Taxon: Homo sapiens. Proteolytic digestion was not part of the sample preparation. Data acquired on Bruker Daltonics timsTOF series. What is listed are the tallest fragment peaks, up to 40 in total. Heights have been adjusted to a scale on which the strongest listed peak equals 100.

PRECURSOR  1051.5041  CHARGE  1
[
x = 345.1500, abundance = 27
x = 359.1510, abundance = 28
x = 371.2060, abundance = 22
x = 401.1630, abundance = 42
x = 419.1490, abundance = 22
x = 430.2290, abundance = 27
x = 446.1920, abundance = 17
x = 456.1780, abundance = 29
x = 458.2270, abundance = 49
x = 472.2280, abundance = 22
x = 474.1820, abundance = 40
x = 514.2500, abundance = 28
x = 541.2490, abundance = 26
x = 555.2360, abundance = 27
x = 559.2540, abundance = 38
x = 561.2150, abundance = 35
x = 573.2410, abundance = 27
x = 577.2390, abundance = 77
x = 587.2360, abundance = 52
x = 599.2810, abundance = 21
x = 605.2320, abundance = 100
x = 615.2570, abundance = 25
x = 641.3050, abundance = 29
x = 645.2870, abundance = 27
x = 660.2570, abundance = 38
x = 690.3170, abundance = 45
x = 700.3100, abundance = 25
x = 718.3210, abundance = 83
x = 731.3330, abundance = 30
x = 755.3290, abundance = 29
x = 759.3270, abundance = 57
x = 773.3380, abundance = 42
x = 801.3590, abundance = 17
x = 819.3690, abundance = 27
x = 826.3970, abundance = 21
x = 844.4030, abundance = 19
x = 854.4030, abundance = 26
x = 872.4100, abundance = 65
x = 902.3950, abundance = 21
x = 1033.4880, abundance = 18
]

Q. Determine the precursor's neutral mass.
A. 1050.497 Da = 1 × (m/z − 1.00728).

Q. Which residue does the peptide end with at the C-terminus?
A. L/I = leucine or isoleucine.

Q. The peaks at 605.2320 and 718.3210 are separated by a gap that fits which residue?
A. Subtraction gives 113.0890, which matches the residue mass of leucine or isoleucine (L/I) (113.0841).

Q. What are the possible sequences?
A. METGWITTL
Probability correct: 0.99
Other candidates: none

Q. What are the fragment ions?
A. 345.1500 = TGW internal, 401.1630 = b4-H2O, 419.1490 = b4, 577.2390 = a5, 587.2360 = b5-H2O, 605.2320 = b5, 700.3100 = b6-H2O, 718.3210 = b6, 801.3590 = b7-H2O, 819.3690 = b7, 902.3950 = b8-H2O, 1033.4880 = precursor-H2O